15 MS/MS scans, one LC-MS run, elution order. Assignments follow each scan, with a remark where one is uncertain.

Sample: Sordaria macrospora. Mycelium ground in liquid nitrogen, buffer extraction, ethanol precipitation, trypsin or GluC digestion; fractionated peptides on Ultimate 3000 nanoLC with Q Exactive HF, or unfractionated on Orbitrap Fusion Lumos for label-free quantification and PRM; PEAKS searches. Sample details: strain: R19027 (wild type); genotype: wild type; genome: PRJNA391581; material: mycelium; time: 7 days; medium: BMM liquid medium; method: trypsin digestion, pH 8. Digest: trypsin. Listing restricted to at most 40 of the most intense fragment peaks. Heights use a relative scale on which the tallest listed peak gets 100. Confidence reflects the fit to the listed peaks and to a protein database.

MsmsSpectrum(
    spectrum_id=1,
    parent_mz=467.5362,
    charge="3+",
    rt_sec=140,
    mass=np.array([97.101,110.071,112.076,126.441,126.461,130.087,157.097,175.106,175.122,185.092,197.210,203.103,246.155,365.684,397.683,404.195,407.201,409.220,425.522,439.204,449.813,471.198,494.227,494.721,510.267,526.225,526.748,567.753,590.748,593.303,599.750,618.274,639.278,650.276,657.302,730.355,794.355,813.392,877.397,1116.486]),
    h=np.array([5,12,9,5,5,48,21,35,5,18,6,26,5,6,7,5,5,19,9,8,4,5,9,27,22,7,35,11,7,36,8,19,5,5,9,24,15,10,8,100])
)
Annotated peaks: y1 = 175.122 | y2 = 246.155 | y3 = 409.220 | y4 = 510.267 | y5 = 657.302 | y6 = 794.355 | y6^2+ = 397.683 | y7^2+ = 471.198 | y9^2+ = 599.750 | y10^2+ = 650.276 | b2 = 203.103 | y5-CH4SO = 593.303 | y6-CH4SO^2+ = 365.684 | y7-CH4SO = 877.397 | y7-CH4SO^2+ = 439.204 | y8-H2O^2+ = 526.225 | y9-CH4SO^2+ = 567.753 | y9-H2O^2+ = 590.748 | y10-CH4SO^2+ = 618.274 | b2-H2O = 185.092 | a2 = 175.106 | imm H = 110.071
Best match: TTEQM(+15.99)HM(+15.99)TYAR (99%)
PTMs: oxidation on M5 and oxidation on M7
Species: Sordaria macrospora
Order not shown by the fragments: E3-Q4

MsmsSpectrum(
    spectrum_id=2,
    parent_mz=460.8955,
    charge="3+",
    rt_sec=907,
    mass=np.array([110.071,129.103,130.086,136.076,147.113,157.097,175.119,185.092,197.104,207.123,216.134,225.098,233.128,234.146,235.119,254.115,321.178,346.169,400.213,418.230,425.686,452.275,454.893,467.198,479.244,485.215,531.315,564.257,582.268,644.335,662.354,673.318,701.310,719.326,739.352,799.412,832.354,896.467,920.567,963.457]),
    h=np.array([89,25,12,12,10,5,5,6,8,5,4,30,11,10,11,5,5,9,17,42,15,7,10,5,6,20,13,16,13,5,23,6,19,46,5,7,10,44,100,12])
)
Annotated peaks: y1 = 147.113 | y2 = 234.146 | y3 = 321.178 | y4 = 418.230 | y5 = 531.315 | y6 = 662.354 | y7 = 799.412 | y7^2+ = 400.213 | y8 = 896.467 | b2 = 225.098 | b4 = 485.215 | b5 = 582.268 | b6 = 719.326 | b7^2+ = 425.686 | b8 = 963.457 | y1-H2O = 129.103 | y1-NH3 = 130.086 | y2-H2O = 216.134 | b5-H2O = 564.257 | b6-H2O = 701.310 | b7-H2O = 832.354 | a2 = 197.104 | precursor-H2O^3+ = 454.893 | int(SP-CO) = 157.097 | int(SP) = 185.092 | int(PH-CO) = 207.123 | int(PH) = 235.119 | int(PHML) = 479.244 | imm H = 110.071 | imm Y = 136.076
Best match: HSPYPHMLPSSK (99%)
PTMs: none
Species: Sordaria macrospora
Order not shown by the fragments: H1-S2, P3-Y4

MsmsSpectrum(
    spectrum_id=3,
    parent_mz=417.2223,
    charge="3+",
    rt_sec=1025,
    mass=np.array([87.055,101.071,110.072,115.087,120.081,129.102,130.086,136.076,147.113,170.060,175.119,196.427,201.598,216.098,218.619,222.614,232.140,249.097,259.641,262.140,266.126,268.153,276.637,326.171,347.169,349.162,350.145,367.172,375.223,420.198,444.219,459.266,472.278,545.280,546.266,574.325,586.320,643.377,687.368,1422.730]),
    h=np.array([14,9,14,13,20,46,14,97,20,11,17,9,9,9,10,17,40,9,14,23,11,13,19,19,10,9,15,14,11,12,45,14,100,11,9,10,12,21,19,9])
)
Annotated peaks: y1 = 147.113 | y2 = 262.140 | y3 = 375.223 | y4 = 472.278 | y5 = 586.320 | y6 = 687.368 | b2 = 266.126 | b3 = 367.172 | y1-H2O = 129.102 | y1-NH3 = 130.086 | b2-NH3 = 249.097 | b3-H2O = 349.162 | b3-NH3 = 350.145 | b5-H2O = 545.280 | b5-NH3 = 546.266 | a1 = 101.071 | int(PLD) = 326.171 | imm N = 87.055 | imm H = 110.072
Best match: QHTPVTNPLDK (99%)
PTMs: none
Species: Sordaria macrospora
Order not shown by the fragments: Q1-H2, P4-V5

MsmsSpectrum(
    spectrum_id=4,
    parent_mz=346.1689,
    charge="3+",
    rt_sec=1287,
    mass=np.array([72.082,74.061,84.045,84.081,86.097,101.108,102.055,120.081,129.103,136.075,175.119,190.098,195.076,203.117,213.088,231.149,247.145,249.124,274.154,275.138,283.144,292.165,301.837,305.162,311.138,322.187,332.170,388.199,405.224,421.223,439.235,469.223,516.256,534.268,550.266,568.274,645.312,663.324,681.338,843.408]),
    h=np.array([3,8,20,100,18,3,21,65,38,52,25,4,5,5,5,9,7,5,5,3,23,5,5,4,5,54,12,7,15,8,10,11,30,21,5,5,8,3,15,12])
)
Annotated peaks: y1 = 175.119 | y2 = 322.187 | y3 = 469.223 | b2 = 292.165 | b3 = 439.235 | b4 = 568.274 | y2-NH3 = 305.162 | y3-CH4SO = 405.224 | y4-CH4SO = 534.268 | y5-CH4SO = 681.338 | b2-H2O = 274.154 | b2-NH3 = 275.138 | b3-H2O = 421.223 | b4-H2O = 550.266 | a1 = 101.108 | imm E-H2O = 84.045 | imm K-NH3 = 84.081 | imm E = 102.055 | imm F = 120.081 | imm Y = 136.075
Best match: KYFEM(+15.99)FR (99%)
PTMs: oxidation on M5
Species: Sordaria macrospora
Order not shown by the fragments: K1-Y2

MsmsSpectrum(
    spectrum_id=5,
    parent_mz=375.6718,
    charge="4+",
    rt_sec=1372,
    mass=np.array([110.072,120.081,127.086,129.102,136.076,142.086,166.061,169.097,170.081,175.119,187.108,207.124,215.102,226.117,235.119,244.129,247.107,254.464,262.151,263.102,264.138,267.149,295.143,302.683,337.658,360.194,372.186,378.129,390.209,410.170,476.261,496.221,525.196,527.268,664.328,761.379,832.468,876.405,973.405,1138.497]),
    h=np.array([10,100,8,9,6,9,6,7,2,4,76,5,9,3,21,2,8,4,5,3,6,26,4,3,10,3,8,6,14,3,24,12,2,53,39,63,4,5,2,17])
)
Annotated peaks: y1 = 175.119 | y2 = 262.151 | y3 = 390.209 | y4 = 527.268 | y4^2+ = 264.138 | y5 = 664.328 | y6 = 761.379 | y6^3+ = 254.464 | y7 = 876.405 | y8^2+ = 496.221 | y9 = 1138.497 | b2 = 215.102 | b8 = 973.405 | y6-H2O^2+ = 372.186 | a2 = 187.108 | int(PH-CO) = 207.124 | int(PH) = 235.119 | int(FD) = 263.102 | int(FF-CO) = 267.149 | int(FF) = 295.143 | int(FDD) = 378.129 | int(FFD) = 410.170 | int(FFDD) = 525.196 | imm H = 110.072 | imm F = 120.081
Best match: DVFFDDPHHQSR (99%)
PTMs: none
Species: Sordaria macrospora
Order not shown by the fragments: D1-V2

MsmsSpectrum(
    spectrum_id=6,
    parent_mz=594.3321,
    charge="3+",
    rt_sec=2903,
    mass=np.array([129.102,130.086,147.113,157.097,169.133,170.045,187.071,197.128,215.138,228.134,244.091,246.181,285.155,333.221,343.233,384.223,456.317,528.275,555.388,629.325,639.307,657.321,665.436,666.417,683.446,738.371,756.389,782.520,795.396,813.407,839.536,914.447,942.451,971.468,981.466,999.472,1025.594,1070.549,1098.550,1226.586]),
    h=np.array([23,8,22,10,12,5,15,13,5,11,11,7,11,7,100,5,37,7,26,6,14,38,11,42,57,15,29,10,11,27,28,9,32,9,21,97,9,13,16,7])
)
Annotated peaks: y1 = 147.113 | y2 = 246.181 | y3 = 343.233 | y4 = 456.317 | y5 = 555.388 | y6 = 683.446 | y7 = 782.520 | y8 = 839.536 | y10 = 1025.594 | b4 = 528.275 | b5 = 657.321 | b6 = 756.389 | b7 = 813.407 | b8 = 942.451 | b9 = 999.472 | b10 = 1098.550 | b11 = 1226.586 | y1-H2O = 129.102 | y1-NH3 = 130.086 | y6-NH3 = 666.417 | b5-H2O = 639.307 | b6-H2O = 738.371 | b7-H2O = 795.396 | b9-H2O = 981.466 | a2 = 215.138 | a5 = 629.325 | a10 = 1070.549 | int(VG) = 157.097 | int(PV-CO) = 169.133 | int(GE) = 187.071 | int(PV) = 197.128 | int(VQ) = 228.134 | int(GEG) = 244.091 | int(GVQ) = 285.155 | int(GVQV) = 384.223
Best match: EIREEVGEGVQVLPVK (99%)
PTMs: none
Species: Sordaria macrospora
Order not shown by the fragments: E1-E4

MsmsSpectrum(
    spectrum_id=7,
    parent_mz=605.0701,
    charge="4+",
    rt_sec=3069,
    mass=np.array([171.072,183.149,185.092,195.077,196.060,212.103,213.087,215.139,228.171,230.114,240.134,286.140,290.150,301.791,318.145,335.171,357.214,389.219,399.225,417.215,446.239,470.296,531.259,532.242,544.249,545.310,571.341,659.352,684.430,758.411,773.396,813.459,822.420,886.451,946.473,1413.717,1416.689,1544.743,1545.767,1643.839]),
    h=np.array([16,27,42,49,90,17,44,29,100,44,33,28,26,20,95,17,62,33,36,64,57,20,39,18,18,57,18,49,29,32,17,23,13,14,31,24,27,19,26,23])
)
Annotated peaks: y2 = 230.114 | y21^3+ = 773.396 | b2 = 228.171 | b3 = 357.214 | b4 = 470.296 | b5 = 571.341 | b6 = 684.430 | b7 = 813.459 | b13 = 1413.717 | b15 = 1643.839 | b15^2+ = 822.420 | y2-H2O = 212.103 | y2-NH3 = 213.087 | y5-NH3 = 532.242 | int(PGY) = 318.145 | int(KPGY) = 446.239
Best match: VKELTIEKGDGWGMVKPGYVNP (90%)
PTMs: none
Species: Sordaria macrospora
Order not shown by the fragments: K8-G13, M14-V15, K16-V20, N21-P22

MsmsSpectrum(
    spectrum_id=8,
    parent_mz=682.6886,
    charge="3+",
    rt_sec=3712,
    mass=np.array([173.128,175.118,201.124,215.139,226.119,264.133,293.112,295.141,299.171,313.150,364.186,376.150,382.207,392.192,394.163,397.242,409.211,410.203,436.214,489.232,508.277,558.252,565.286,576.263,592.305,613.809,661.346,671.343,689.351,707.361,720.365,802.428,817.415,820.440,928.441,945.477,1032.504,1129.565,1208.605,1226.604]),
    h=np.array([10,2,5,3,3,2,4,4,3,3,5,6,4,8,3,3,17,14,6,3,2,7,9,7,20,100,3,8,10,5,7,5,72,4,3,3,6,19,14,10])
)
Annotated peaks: y1 = 175.118 | y4 = 436.214 | y6 = 592.305 | y7 = 720.365 | y8 = 817.415 | y8^2+ = 409.211 | y9 = 945.477 | y10 = 1032.504 | y11 = 1129.565 | y11^2+ = 565.286 | y12 = 1226.604 | y12^2+ = 613.809 | b2 = 201.124 | b3 = 364.186 | b6 = 707.361 | b7 = 820.440 | y9-NH3 = 928.441 | y12-H2O = 1208.605 | y13-H2O^2+ = 661.346 | b5-H2O = 576.263 | b6-H2O = 689.351 | b7-H2O = 802.428 | a2 = 173.128 | int(TL) = 215.139 | int(QP) = 226.119 | int(YE) = 293.112 | int(PSQ-H2O) = 295.141 | int(PSQ) = 313.150 | int(YET-H2O) = 376.150 | int(PQGV) = 382.207 | int(YET) = 394.163 | int(PPSQ) = 410.203
Best match: SLYETLLPPSQPQGVSSSR (99%)
PTMs: none
Species: Sordaria macrospora
Order not shown by the fragments: S1-L2, E4-L6, G14-V15

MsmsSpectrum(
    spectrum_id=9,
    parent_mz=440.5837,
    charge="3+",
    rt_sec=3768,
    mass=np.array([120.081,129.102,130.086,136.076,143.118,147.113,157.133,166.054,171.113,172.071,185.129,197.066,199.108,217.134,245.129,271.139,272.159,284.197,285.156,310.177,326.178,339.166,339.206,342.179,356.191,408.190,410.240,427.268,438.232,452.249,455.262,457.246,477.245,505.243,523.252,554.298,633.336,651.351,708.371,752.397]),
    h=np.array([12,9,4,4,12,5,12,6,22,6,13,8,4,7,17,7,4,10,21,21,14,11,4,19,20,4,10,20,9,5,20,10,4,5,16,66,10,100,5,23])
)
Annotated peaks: y1 = 147.113 | y2 = 310.177 | y3 = 457.246 | y4 = 554.298 | y5 = 651.351 | y5^2+ = 326.178 | y6 = 752.397 | b2 = 185.129 | b3 = 284.197 | b5 = 455.262 | y1-H2O = 129.102 | y1-NH3 = 130.086 | b5-NH3 = 438.232 | a2 = 157.133 | a5 = 427.268 | int(AV-CO) = 143.118 | int(AV) = 171.113 | int(NG) = 172.071 | int(TP) = 199.108 | int(PF-CO) = 217.134 | int(PF) = 245.129 | int(VNG) = 271.139 | int(GIT) = 272.159 | int(AVN) = 285.156 | int(PPF) = 342.179 | int(PFY) = 408.190 | int(PPFY) = 505.243 | imm F = 120.081 | imm Y = 136.076
Best match: IAVNGITPPFYK (99%)
PTMs: none
Species: Sordaria macrospora
Order not shown by the fragments: I1-A2, N4-G5

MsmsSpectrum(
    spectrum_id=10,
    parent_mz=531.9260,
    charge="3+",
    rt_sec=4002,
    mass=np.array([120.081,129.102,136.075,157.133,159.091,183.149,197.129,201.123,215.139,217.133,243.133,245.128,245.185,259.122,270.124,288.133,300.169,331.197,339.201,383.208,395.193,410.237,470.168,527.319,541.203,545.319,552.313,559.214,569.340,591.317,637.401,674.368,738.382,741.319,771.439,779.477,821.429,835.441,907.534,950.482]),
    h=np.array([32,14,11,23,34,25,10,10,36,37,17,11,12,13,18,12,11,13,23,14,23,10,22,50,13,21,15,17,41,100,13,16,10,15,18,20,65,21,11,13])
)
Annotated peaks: y3 = 395.193 | y5 = 591.317 | y6 = 738.382 | y7 = 835.441 | b5 = 559.214 | y1-H2O = 129.102 | y3-CH4SO = 331.197 | y5-CH4SO = 527.319 | y7-CH4SO = 771.439 | b4-H2O = 470.168 | b5-H2O = 541.203 | b7-H2O = 741.319 | imm F = 120.081 | imm W = 159.091
Best match: EDWGAVTPFPVTM(+15.99)K (90%)
PTMs: oxidation on M13
Species: Sordaria macrospora
Order not shown by the fragments: E1-A5, V6-T7, P10-V11, T12-K14

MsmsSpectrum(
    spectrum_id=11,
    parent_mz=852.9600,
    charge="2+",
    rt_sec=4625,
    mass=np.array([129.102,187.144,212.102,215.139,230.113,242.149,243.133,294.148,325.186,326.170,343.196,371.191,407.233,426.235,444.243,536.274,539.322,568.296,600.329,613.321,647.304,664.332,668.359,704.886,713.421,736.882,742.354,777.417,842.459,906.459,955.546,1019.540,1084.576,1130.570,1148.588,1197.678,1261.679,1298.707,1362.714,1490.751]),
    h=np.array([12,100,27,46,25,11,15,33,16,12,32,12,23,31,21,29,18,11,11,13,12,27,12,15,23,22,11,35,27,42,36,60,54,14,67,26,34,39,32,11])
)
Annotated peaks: y2 = 294.148 | y3 = 407.233 | y4 = 536.274 | y5 = 664.332 | y6 = 777.417 | y7 = 906.459 | y8 = 1019.540 | y9 = 1148.588 | y10 = 1261.679 | y11 = 1362.714 | b2 = 215.139 | b3 = 343.196 | b4 = 444.243 | y1-H2O = 129.102 | y5-NH3 = 647.304 | y6-CH4SO = 713.421 | y7-CH4SO = 842.459 | y8-CH4SO = 955.546 | y9-H2O = 1130.570 | y10-CH4SO = 1197.678 | y12-H2O^2+ = 736.882 | b3-H2O = 325.186 | b3-NH3 = 326.170 | b4-H2O = 426.235 | b5-H2O = 539.322 | b6-H2O = 668.359 | a2 = 187.144 | int(QT-H2O) = 212.102 | int(QT) = 230.113 | int(IQ) = 242.149 | int(LE) = 243.133 | int(ELQ) = 371.191
Best match: TIQTLELELQEIM(+15.99)K (99%)
PTMs: oxidation on M13
Species: Sordaria macrospora
Order not shown by the fragments: T1-I2, M13-K14

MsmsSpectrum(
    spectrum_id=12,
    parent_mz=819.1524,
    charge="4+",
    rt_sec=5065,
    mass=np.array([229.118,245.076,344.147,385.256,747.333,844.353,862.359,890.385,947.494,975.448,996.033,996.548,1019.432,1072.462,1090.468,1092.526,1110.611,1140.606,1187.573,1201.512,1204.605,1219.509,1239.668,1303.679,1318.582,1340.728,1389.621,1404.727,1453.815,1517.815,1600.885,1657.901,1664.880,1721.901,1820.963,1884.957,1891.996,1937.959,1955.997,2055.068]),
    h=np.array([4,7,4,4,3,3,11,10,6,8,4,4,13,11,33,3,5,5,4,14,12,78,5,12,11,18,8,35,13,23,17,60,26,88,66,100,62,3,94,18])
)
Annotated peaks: y3 = 385.256 | y10 = 1204.605 | y11 = 1303.679 | y12 = 1404.727 | y13 = 1517.815 | y14 = 1664.880 | y15 = 1721.901 | y16 = 1884.957 | y17 = 1955.997 | y18 = 2055.068 | b7 = 747.333 | b8 = 862.359 | b9 = 975.448 | b10 = 1090.468 | b11 = 1219.509 | b12 = 1318.582 | b13 = 1389.621 | y10-CH4SO = 1140.606 | y10-NH3 = 1187.573 | y12-CH4SO = 1340.728 | y13-CH4SO = 1453.815 | y14-CH4SO = 1600.885 | y15-CH4SO = 1657.901 | y16-CH4SO = 1820.963 | y17-CH4SO = 1891.996 | b8-H2O = 844.353 | b10-H2O = 1072.462 | b11-H2O = 1201.512 | int(DL) = 229.118 | int(DE) = 245.076 | int(DLD) = 344.147
Best match: AETGKEMDLDEVAYGFLTVANETM(+15.99)TRPIR (99%)
PTMs: oxidation on M24
Species: Sordaria macrospora
Order not shown by the fragments: A1-M7, A20-R26, P27-R29

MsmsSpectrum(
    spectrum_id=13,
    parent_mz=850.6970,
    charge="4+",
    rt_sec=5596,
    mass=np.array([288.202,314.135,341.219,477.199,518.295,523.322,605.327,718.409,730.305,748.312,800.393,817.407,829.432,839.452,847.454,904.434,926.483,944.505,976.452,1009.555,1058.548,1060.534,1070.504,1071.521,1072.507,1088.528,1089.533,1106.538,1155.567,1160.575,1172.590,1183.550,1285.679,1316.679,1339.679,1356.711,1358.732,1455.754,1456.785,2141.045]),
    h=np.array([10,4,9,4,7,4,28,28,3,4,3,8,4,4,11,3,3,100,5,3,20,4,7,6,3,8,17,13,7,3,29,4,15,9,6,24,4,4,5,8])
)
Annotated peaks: y2 = 288.202 | y4 = 518.295 | y5 = 605.327 | y6 = 718.409 | y7 = 847.454 | y8 = 944.505 | y9 = 1058.548 | y10 = 1172.590 | y11 = 1285.679 | y12 = 1356.711 | b3 = 341.219 | b7 = 817.407 | b8 = 904.434 | b10 = 1106.538 | b12 = 1316.679 | y7-H2O = 829.432 | y8-H2O = 926.483 | y10-NH3 = 1155.567 | y12-NH3 = 1339.679 | b7-NH3 = 800.393 | b10-H2O = 1088.528 | int(PTD) = 314.135 | int(PTDY) = 477.199 | int(PLLAQ) = 523.322
Best match: LNLPTDYSTTPLLAQTSQVALNNPELSTEIR (99%)
PTMs: none
Species: Sordaria macrospora
Order not shown by the fragments: L1-L3, P4-Y7, P11-L12, L13-V19, T28-E29, I30-R31

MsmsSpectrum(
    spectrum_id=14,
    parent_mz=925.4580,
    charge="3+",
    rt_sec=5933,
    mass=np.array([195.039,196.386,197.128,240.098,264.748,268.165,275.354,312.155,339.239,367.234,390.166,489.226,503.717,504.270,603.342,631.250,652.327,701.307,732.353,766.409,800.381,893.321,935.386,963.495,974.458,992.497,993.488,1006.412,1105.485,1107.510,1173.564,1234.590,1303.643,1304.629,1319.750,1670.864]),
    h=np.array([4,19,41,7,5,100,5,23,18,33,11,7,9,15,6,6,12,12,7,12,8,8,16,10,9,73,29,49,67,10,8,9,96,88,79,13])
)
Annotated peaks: y4 = 504.270 | y5 = 603.342 | y6 = 766.409 | y8 = 992.497 | y9 = 1107.510 | y11 = 1303.643 | y11^2+ = 652.327 | b8 = 935.386 | b9 = 1006.412 | b10 = 1105.485 | int(AVP) = 268.165 | int(PVD) = 312.155 | int(AVPV) = 367.234 | int(PEY) = 390.166 | int(PEYVKD) = 732.353
Best match: IMAM(+15.99)DDLEAVPVAVPVDPEYVKDEL (50%); or IM(+15.99)AMDDLEAVPVAVPVDPEYVKDEL (40%)
The fragments leave the site open.
Species: Sordaria macrospora

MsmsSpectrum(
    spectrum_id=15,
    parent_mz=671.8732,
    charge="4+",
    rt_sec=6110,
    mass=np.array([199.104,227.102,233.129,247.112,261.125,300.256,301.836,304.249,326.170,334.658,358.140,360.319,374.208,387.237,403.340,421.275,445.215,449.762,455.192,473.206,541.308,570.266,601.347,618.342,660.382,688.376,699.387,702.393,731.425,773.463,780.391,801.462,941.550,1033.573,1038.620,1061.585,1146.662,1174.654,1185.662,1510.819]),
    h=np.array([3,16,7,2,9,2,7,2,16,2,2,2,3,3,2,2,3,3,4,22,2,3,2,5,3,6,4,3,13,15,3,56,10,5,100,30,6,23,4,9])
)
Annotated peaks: y6 = 618.342 | y7 = 731.425 | y9 = 941.550 | y10 = 1038.620 | y11 = 1185.662 | y14 = 1510.819 | b5 = 541.308 | b6 = 688.376 | b7 = 801.462 | b8^2+ = 449.762 | b9 = 1061.585 | b10 = 1174.654 | a6 = 660.382 | a7 = 773.463 | a10 = 1146.662 | int(PE) = 227.102 | int(PY-CO) = 233.129 | int(VM(+15.99)) = 247.112 | int(PY) = 261.125 | int(PEV) = 326.170 | int(LPY) = 374.208 | int(PEVM(+15.99)) = 473.206
Best match: VLGRDFLPYLPEVM(+15.99)PPLLELASAK (90%)
PTMs: oxidation on M14
Species: Sordaria macrospora
Order not shown by the fragments: V1-D5, P11-V13, P16-L17, E19-K24